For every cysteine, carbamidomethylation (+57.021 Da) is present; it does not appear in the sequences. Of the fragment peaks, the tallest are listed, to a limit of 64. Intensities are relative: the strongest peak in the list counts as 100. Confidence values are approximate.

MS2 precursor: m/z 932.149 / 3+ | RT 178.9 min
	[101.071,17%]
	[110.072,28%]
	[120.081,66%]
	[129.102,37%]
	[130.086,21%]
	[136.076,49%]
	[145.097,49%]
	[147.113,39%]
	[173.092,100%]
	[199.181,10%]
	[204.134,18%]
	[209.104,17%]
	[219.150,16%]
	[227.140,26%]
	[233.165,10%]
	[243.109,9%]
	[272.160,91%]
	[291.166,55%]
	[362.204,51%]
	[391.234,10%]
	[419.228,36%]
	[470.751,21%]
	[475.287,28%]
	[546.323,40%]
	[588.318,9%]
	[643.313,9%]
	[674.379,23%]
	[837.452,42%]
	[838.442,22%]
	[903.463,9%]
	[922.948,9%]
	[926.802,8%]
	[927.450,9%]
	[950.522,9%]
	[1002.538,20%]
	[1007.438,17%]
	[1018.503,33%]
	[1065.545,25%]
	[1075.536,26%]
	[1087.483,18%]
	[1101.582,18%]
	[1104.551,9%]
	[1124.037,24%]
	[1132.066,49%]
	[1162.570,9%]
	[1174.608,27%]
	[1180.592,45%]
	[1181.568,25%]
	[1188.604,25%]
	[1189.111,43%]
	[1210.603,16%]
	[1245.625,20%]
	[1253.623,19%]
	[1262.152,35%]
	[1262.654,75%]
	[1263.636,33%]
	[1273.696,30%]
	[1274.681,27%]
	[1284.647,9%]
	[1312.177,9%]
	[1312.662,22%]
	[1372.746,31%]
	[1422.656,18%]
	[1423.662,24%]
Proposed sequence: TAVFINISRGDVVNQDDLYQALASGK [99%]
Modifications: none
Share of listed intensity explained: 70%
From protein: Glyoxylate reductase/hydroxypyruvate reductase (GRHPR, Q9UBQ7)
Residues: 237-262
Taxon: Homo sapiens
Fragment matches:
  101.071 Q immonium
  120.081 F immonium
  129.102 y1-H2O
  130.086 y1-NH3
  136.076 Y immonium
  145.097 a2
  147.113 y1
  173.092 b2
  204.134 y2
  243.109 int(NQ)
  272.160 b3
  291.166 y3
  362.204 y4
  391.234 a4
  419.228 b4
  475.287 y5
  546.323 y6
  674.379 y7
  837.452 y8
  922.948 b17²⁺
  950.522 y9
  1018.503 y19²⁺
  1065.545 y10
  1132.066 y21²⁺
  1162.570 y11-H2O
  1174.608 b11
  1180.592 y11
  1188.604 y22²⁺
  1189.111 y22²⁺ M+1
  1253.623 y23-NH3²⁺
  1262.152 y23²⁺
  1262.654 y23²⁺ M+1
  1273.696 b12
  1372.746 b13

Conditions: Source species: Homo sapiens. Peptides were fragmented with HCD.